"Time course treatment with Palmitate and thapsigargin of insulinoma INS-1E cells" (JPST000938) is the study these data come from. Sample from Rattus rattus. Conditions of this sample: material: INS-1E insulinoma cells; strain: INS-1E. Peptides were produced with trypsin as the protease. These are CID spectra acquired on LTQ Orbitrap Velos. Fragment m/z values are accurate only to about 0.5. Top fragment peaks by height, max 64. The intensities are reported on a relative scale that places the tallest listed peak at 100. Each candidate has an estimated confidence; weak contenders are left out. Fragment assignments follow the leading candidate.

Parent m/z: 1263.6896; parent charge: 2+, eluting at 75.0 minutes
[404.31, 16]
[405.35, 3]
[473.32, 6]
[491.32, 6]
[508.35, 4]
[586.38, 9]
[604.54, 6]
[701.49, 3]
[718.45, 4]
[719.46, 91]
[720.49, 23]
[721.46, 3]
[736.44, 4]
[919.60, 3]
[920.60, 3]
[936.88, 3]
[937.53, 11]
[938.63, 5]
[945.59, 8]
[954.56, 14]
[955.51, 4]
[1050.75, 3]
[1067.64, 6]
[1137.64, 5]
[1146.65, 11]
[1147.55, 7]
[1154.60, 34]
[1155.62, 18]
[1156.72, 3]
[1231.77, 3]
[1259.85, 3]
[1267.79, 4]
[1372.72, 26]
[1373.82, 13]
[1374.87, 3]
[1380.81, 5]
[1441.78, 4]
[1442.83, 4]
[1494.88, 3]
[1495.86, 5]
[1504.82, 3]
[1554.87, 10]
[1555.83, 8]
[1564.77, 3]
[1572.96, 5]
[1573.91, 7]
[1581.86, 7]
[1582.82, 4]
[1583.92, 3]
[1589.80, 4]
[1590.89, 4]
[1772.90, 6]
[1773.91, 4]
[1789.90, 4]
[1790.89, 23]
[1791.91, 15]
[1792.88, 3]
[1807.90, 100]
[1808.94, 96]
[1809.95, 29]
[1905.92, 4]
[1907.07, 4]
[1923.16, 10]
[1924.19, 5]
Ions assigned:
508.35,y2
736.44,y4
954.56,y5
1067.64,y6
1154.60,y7
1267.79,y8
1380.81,y9
1494.88,y10
1581.86,y11
1807.90,y13
1923.16,y14
404.31,b1
719.46,b4
945.59,b6
1146.65,b8
1259.85,b9
1372.72,b10
1572.96,b12
1790.89,b13
718.45,y4-H2O
937.53,y5-NH3
1137.64,y7-NH3
1564.77,y11-NH3
1789.90,y13-H2O
1905.92,y14-NH3
473.32,b2-H2O
586.38,b3-H2O
701.49,b4-H2O
1441.78,b11-H2O
1442.83,b11-NH3
1554.87,b12-H2O
1772.90,b13-H2O
1231.77,a9
405.35,b1 isotope
720.49,b4 isotope
938.63,y5-NH3 isotope
955.51,y5 isotope
1147.55,b8 isotope
1155.62,y7 isotope
1373.82,b10 isotope
1582.82,y11 isotope
1791.91,b13 isotope
1808.94,y13 isotope
1907.07,y14-NH3 isotope
1924.19,y14 isotope
Top hit: [iTRAQ8plex]-VSIDPESNIISIW[Dioxidation]NNGK[iTRAQ8plex] (prob. 90%)
Modified residues: an iTRAQ 8-plex tag on the N-terminus, dioxidation on W13 and an iTRAQ 8-plex tag on K17
Formula: C97[13C]14H180N28[15N]2O36
Precursor mass error: +2.4 ppm
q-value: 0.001